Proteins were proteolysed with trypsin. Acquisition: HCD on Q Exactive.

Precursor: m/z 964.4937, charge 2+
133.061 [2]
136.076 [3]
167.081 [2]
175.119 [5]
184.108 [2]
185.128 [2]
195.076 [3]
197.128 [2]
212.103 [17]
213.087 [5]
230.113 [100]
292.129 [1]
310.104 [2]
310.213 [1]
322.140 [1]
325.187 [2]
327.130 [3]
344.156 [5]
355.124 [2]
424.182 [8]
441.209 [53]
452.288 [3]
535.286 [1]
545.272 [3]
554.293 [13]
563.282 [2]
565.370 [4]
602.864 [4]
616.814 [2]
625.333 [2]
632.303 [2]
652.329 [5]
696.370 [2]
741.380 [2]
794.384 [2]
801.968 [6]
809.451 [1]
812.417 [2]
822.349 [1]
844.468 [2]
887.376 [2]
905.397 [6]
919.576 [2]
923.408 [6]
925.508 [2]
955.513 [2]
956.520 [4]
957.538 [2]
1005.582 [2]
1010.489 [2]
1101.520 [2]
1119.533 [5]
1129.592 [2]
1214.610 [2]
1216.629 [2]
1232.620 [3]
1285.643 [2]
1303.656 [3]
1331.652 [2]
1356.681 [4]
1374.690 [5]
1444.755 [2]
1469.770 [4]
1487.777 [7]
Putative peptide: TYGAGLSGSEPVLAALPNPN (very high)
Molecular formula: C85H134N22O29
Precursor mass error: +2.1 ppm
Assigned peaks: y1 (133.061) | imm Y (136.076) | int(LA) (185.128) | int(PV) (197.128) | y2-H2O (212.103) | y2-NH3 (213.087) | y2 (230.113) | int(YGA) (292.129) | int(PVL) (310.213) | b3 (322.140) | int(LPN) (325.187) | y3-NH3 (327.130) | y3 (344.156) | y4-NH3 (424.182) | y4 (441.209) | int(PVLAA) (452.288) | a6 (535.286) | b6-H2O (545.272) | y5 (554.293) | b6 (563.282) | int(PVLAAL) (565.370) | y6 (625.333) | b7-H2O (632.303) | y7 (696.370) | y8 (809.451) | b10-H2O (905.397) | b10 (923.408) | y10 (1005.582) | b12-H2O (1101.520) | b12 (1119.533) | b13-H2O (1214.610) | b13 (1232.620) | b14-H2O (1285.643) | b14 (1303.656) | b15-H2O (1356.681) | b15 (1374.690) | b16-H2O (1469.770) | b16 (1487.777)